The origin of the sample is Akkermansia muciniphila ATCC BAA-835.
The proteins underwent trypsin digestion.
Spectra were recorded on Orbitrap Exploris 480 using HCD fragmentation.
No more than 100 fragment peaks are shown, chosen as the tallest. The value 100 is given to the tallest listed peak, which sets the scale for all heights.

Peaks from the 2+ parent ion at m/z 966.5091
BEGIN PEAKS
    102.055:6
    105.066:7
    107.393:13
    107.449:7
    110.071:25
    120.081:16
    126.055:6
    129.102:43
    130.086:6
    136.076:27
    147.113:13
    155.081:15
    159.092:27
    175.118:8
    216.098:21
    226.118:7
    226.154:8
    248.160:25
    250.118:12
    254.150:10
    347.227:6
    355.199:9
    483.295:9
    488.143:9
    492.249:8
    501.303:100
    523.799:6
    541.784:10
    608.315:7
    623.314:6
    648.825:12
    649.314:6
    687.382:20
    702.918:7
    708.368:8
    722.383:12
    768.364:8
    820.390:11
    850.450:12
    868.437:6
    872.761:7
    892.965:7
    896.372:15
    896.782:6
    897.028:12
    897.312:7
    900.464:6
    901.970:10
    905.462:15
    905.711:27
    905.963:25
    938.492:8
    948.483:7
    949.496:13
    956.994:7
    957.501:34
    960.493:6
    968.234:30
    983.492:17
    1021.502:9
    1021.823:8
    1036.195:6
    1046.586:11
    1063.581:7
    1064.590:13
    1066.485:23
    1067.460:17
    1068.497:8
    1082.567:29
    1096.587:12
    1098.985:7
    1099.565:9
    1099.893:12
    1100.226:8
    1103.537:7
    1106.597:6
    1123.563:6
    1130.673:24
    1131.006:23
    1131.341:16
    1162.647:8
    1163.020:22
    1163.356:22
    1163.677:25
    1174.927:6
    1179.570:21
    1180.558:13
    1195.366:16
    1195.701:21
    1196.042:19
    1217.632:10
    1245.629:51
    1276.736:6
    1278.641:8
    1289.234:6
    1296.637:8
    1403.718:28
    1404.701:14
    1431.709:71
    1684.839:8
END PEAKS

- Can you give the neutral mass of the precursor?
  A neutral mass of 1931.004 Da follows from (m/z − 1.00728) × 2.

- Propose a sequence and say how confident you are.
  EGGIREPMIVYWPGVTK
Chance of being right: 0.99

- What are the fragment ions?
  a1: 102.055
y1-H2O: 129.102
y1-NH3: 130.086
immonium Y: 136.076
y1: 147.113
immonium W: 159.092
a3: 216.098
y2: 248.160
int(PGV): 254.150
y3: 347.227
int(PGVT): 355.199
y5-H2O: 483.295
b9++: 492.249
y5: 501.303
b10++: 541.784
b11++: 623.314
y6: 687.382
y7: 850.450
y16-H2O++: 892.965
y16++: 901.970
y8: 949.496
p-H2O++: 957.501
b9: 983.492
b10: 1082.567
a11: 1217.632
b11: 1245.629
b12: 1431.709
b15: 1684.839

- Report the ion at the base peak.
  The ion y5 accounts for m/z 501.303: the last 5 residues (PGVTK), charge 1+.